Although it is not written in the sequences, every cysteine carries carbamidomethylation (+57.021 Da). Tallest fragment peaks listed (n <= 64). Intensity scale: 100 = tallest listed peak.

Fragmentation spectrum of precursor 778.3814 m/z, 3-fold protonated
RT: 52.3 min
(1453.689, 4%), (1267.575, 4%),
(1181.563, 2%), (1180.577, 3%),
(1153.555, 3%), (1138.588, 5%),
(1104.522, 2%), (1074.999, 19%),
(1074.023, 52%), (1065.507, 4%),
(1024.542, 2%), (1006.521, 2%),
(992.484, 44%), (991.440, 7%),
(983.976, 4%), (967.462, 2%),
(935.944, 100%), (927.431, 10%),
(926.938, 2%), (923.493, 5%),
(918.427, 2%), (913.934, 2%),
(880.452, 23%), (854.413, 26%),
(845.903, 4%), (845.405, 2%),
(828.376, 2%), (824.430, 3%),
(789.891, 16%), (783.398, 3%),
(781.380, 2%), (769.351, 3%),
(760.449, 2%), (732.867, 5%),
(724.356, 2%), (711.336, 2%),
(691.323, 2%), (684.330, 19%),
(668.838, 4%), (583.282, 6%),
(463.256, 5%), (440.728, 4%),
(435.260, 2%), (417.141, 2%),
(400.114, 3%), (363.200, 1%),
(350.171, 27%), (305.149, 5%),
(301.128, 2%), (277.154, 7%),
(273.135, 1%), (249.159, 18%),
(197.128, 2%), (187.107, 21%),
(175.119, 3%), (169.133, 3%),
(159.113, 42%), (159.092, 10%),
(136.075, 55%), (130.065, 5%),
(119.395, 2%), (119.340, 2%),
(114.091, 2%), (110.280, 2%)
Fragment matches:
- 175.119: y1 +R
- 363.200: y3 +TS
- 583.282: y5 +GY
- 684.330: y6 +T
- 783.398: y7 +V
- 880.452: y8 +P
- 440.728: y8++
- 1180.577: y10 +WN
- 668.838: y11++ +R
- 732.867: y12++ +Q
- 789.891: y13++ +N
- 854.413: y14++ +E
- 935.944: y15++ +Y
- 992.484: y16++ +I
- 1074.023: y17++ +Y
- 187.107: b2 +SV
- 350.171: b3 +Y
- 463.256: b4 +I
- 1153.555: b9
- 1453.689: b11 +WN
- 724.356: y12-NH3++
- 781.380: y13-NH3++
- 845.405: y14-H2O++
- 845.903: y14-NH3++
- 926.938: y15-H2O++
- 927.431: y15-NH3++
- 983.976: y16-NH3++
- 1065.507: y17-NH3++
- 159.113: a2
- 435.260: a4
- 169.133: internal PV-CO
- 197.128: internal PV
- 249.159: internal YI-CO
- 273.135: internal WN-CO
- 277.154: internal YI
- 301.128: internal WN
- 136.075: imm(Y)
- 159.092: imm(W)
Sequences that fit:
  SVYIYENQRWNPVTGYTSR (0.99)
Mods: none
Elemental formula: C105H153N29O32
Calculated mass: 2332.1236 Da
Share of listed intensity explained: 86%
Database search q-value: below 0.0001
Measured neutral mass: 2332.122 Da
Residues the ladder does not order: S1-V2, W10-N11, G15-Y16, T17-S18

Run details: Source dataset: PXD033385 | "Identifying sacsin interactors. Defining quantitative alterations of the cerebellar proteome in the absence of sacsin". Species listed for the study: Homo sapiens and Mus musculus. Recorded for this sample: strain: C57BL/6; material: cerebellum; genotype: wild type; extract: whole tissue lysate (8 M urea); method: Orbitrap Exploris 480. The protease used was trypsin. Fragmentation used: HCD.